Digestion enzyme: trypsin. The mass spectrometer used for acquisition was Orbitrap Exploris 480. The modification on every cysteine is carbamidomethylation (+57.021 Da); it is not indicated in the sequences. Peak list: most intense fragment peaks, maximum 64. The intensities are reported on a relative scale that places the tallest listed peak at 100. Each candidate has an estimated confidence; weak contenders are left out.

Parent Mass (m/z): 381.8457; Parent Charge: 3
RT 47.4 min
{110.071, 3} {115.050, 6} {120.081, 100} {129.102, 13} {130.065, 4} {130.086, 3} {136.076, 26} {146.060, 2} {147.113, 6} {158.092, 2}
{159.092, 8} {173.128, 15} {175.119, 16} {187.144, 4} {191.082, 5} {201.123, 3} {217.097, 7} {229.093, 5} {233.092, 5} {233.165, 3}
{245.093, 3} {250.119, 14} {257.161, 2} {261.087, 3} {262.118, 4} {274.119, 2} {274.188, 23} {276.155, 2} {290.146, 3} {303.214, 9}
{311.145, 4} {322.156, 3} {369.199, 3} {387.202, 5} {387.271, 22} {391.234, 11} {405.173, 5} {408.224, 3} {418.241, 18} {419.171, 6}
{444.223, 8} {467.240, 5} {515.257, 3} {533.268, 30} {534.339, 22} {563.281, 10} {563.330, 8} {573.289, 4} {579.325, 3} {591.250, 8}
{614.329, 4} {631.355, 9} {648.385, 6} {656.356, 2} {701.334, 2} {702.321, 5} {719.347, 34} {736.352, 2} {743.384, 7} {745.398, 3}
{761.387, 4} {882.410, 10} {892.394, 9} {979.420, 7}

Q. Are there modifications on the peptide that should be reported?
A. Nope.

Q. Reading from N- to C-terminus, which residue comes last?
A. K = lysine.

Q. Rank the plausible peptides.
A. FNYWDDRK, probability 0.99

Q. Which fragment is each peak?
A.
imm(F) 120.081
y1-H2O 129.102
y1-NH3 130.086
imm(Y) 136.076
y1 147.113
imm(W) 159.092
b2-NH3 245.093
b2 262.118
y2 303.214
y3 418.241
y4-H2O 515.257
y4 533.268
y5-H2O 701.334
y5-NH3 702.321
y5 719.347
y6 882.410